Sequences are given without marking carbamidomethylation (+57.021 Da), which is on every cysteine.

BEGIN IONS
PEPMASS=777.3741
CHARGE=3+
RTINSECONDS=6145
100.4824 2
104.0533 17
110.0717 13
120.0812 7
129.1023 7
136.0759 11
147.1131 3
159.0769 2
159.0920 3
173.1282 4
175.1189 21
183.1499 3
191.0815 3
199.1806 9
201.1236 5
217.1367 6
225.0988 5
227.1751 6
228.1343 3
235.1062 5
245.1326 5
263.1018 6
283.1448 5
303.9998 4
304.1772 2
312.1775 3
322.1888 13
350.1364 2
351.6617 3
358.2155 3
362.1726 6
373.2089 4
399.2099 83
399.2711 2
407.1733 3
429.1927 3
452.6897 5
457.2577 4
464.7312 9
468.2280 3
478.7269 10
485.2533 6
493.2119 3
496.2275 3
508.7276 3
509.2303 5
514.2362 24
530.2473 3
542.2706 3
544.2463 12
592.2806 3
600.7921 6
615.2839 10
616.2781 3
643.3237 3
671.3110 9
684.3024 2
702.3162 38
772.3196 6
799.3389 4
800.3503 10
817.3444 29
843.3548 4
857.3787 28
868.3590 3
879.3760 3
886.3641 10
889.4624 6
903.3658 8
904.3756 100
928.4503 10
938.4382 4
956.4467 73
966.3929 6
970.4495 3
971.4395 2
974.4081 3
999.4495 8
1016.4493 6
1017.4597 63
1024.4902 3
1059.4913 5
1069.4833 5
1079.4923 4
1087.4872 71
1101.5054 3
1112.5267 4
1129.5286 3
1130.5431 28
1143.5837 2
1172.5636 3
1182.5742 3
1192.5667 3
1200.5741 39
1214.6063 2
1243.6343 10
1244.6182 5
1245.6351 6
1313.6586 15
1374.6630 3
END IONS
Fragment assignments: 175.1189 -> y1 | 312.1775 -> y2 | 399.2099 -> y3 | 514.2362 -> y4 | 615.2839 -> y5 | 702.3162 -> y6 | 351.6617 -> y6++ | 817.3444 -> y7 | 904.3756 -> y8 | 452.6897 -> y8++ | 1017.4597 -> y9 | 509.2303 -> y9++ | 1130.5431 -> y10 | 1243.6343 -> y11 | 1374.6630 -> y12 | 322.1888 -> b3 | 485.2533 -> b4 | 542.2706 -> b5 | 671.3110 -> b6 | 800.3503 -> b7 | 857.3787 -> b8 | 429.1927 -> b8++ | 956.4467 -> b9 | 478.7269 -> b9++ | 1087.4872 -> b10 | 544.2463 -> b10++ | 1200.5741 -> b11 | 600.7921 -> b11++ | 1313.6586 -> b12 | 496.2275 -> y4-H2O | 684.3024 -> y6-H2O | 799.3389 -> y7-H2O | 886.3641 -> y8-H2O | 999.4495 -> y9-H2O | 1112.5267 -> y10-H2O | 304.1772 -> b3-H2O | 938.4382 -> b9-H2O | 1069.4833 -> b10-H2O | 457.2577 -> a4 | 643.3237 -> a6 | 928.4503 -> a9 | 1059.4913 -> a10 | 173.1282 -> int(LS-CO) | 199.1806 -> int(LL-CO) | 201.1236 -> int(LS) | 217.1367 -> int(ML-CO) | 225.0988 -> int(SH) | 227.1751 -> int(LL) | 245.1326 -> int(ML) | 350.1364 -> int(YGE) | 358.2155 -> int(MLL) | 104.0533 -> immonium M | 110.0717 -> immonium H | 136.0759 -> immonium Y
What it could be:
- LAHYGEEGVMLLLSDSTN(+0.98)SHR (99%)
Monoisotopic mass: 2329.1009 Da; Precursor error: -0.2 ppm; Matched intensity: 83%; Backbone bonds with an ion: 18 of 20; Measured neutral mass: 2329.100 Da; Stretches of unproven order: L1-H3

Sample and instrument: The specimen is from Helicobacter cinaedi CCUG 18818 = ATCC BAA-847. Bacterial cells lysed in SDS/urea, reduced with DTT, alkylated with iodoacetamide, trypsin digested, StageTip desalted; nanoLC on 50 cm C18 column, Q Exactive HF-X DDA top-15 HCD; Mascot and X! Tandem search. The sample: strain: ATCC BAA-847. The protein sample was treated with trypsin for digestion.